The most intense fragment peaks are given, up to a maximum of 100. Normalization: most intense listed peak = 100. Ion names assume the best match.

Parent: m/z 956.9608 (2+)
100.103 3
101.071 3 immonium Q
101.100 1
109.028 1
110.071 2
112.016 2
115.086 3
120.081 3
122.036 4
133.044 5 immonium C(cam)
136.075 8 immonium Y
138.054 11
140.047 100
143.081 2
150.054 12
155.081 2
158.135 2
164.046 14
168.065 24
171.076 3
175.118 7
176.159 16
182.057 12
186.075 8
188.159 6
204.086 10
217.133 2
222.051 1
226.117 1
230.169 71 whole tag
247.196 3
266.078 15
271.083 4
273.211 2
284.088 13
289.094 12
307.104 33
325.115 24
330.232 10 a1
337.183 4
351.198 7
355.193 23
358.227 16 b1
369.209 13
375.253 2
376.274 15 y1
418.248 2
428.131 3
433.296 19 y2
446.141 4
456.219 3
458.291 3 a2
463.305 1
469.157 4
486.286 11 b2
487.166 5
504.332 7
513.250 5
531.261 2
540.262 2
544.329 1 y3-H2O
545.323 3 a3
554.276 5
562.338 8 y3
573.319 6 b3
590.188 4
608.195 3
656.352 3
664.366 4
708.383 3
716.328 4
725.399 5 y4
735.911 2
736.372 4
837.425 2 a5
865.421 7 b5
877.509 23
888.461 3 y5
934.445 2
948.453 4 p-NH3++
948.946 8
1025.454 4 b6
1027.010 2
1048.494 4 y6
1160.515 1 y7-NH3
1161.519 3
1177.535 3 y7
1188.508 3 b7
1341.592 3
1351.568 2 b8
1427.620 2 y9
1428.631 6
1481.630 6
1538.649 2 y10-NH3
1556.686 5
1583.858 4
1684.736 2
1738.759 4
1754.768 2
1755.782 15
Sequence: (+229.16)-QQSYEC(+57.02)YYEGK(+229.16)
Chance of being right: 99%
Alternative assignments: -
Chemical formula: C79[13C]8H127N17[15N]2O27S | Theoretical neutral mass: 1911.9079 Da | Mass error: -0.4 ppm | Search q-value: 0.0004 | Source protein: Uncharacterized protein (NEMVEDRAFT_v1g214960, A7SNH9) | Residues: 1002-1012 | Species: Nematostella vectensis | Measured neutral mass: 1911.907 Da | Order not shown by the fragments: none

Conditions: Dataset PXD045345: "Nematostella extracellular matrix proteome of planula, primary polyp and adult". organism=Nematostella vectensis. Sample conditions: material: decellularized mesoglea (extracellular matrix). The protein sample was treated with trypsin for digestion. Run on Q Exactive.